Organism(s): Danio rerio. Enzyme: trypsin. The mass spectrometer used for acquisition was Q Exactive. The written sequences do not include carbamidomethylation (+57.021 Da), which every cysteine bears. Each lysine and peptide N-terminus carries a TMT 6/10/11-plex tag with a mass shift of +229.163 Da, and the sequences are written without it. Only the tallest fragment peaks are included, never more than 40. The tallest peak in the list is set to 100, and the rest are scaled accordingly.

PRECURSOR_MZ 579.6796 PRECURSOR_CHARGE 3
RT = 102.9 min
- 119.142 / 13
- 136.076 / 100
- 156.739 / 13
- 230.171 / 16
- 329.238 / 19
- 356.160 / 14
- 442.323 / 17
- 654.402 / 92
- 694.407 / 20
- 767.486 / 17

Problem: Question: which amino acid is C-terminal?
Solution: Lysine, i.e. K.

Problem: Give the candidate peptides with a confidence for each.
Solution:
* VLPDLYLGNFK (confident, 99%)

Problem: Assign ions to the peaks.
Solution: 136.08: immonium Y, 230.17: intact tag, 329.24: b1, 442.32: b2, 654.40: b4, 694.41: y4, 767.49: b5